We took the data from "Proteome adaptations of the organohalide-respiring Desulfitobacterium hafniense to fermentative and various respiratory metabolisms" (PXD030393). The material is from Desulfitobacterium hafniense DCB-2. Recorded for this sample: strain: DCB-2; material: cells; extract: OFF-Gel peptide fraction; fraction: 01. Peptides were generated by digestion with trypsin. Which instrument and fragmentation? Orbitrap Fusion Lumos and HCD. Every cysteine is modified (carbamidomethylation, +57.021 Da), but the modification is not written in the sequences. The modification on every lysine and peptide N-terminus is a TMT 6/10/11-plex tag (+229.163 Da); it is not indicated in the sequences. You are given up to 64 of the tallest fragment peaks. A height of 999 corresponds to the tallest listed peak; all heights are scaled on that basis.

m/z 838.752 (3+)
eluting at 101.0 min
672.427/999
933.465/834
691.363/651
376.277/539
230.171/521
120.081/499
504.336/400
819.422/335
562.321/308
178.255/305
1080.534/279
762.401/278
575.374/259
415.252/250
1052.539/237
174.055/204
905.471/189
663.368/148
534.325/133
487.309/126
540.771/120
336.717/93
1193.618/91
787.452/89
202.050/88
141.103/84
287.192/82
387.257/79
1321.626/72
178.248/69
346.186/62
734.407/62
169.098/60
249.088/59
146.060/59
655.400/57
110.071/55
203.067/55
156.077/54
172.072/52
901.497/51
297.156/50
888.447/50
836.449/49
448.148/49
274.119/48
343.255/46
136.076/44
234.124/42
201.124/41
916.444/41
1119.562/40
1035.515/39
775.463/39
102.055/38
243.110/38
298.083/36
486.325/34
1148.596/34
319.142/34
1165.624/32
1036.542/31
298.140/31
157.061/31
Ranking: {"GQFEAGNFLSDW[+31.9898]NDPAQK": "90%"}
Molecular formula: C106[13C]8H166N26[15N]2O36
Calculated mass: 2513.2229 Da
Share of listed intensity explained: 84%
Bonds covered: 16 of 17
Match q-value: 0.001
Measured neutral mass: 2513.234 Da
Residues the ladder does not order: S10-D11
Labelled peaks: {"y4": 672.427, "b7": 933.465, "b4": 691.363, "y1": 376.277, "whole tag": 230.171, "imm. F": 120.081, "y2": 504.336, "b6": 819.422, "b3": 562.321, "b8": 1080.534, "b5": 762.401, "y3": 575.374, "b2": 415.252, "a8": 1052.539, "a7": 905.471, "a4": 663.368, "a3": 534.325, "y2-17": 487.309, "y4^2": 336.717, "b9": 1193.618, "y5": 787.452, "PA-28 internal": 141.103, "b1": 287.192, "a2": 387.257, "y9": 1321.626, "a5": 734.407, "PA internal": 169.098, "y4-17": 655.400, "SD internal": 203.067, "GN internal": 172.072, "y6": 901.497, "PAQ internal": 297.156, "DW[+31.9898]N internal": 448.148, "LS internal": 201.124, "b7-17": 916.444, "y7": 1119.562, "imm. E": 102.055, "AGN internal": 243.110, "y2-18": 486.325, "GNF internal": 319.142, "a9": 1165.624}